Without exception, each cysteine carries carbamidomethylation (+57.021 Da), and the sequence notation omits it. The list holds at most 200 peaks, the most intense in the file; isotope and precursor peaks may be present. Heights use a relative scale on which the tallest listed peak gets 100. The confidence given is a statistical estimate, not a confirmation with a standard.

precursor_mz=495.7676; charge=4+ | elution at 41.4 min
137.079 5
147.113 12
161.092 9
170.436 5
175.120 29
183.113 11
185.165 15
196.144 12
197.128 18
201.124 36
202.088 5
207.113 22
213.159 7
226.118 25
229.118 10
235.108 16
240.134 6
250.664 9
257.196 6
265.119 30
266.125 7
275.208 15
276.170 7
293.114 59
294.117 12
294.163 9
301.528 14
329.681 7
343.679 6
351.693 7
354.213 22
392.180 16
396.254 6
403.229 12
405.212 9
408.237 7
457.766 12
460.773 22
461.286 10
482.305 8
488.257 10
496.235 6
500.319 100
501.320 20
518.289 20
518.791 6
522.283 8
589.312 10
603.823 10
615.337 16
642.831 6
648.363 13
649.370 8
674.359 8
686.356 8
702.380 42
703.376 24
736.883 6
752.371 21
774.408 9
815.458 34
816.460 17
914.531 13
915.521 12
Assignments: y4 = 500.319; internal-YE = 293.114; y6 = 702.380; internal-LS = 201.124; y7 = 815.458; internal-YE-CO = 265.119; internal-PQ = 226.118; internal-AY-CO = 207.113; internal-PQK = 354.213; b4 = 518.289; y4 M+1 = 501.320; y7 M+1 = 816.460; internal-AY = 235.108; y5 = 615.337; internal-YEV = 392.180; y2 = 275.208; internal-VL-CO = 185.165; y8 = 914.531; y1 = 147.113; y8++ = 457.766; internal-YE M+1 = 294.117; internal-LS-H2O = 183.113; y13+++ = 488.257; y10++ = 603.823; internal-EV = 229.118; b3 = 405.212; b7 = 774.408; y4++ = 250.664; b6-NH3 = 686.356; b12-H2O++ = 674.359; y9++ = 522.283; y4-H2O = 482.305; b2 = 276.170; internal-VL = 213.159; y6++ = 351.693; y7++ = 408.237; internal-YE-CO M+1 = 266.125; b6-NH3++ = 343.679; y2-H2O = 257.196
Leading candidate: FKEINAAYEVLSDPQKK
Probability correct: 99%
Modified residues: none | Precursor error: +2.5 ppm | Organism: Streptomyces peucetius

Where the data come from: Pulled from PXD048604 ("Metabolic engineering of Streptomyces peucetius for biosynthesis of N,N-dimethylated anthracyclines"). The analysed material came from Streptomyces peucetius subsp. caesius. Protease used: trypsin. Instrument: Q Exactive HF; fragmentation: HCD.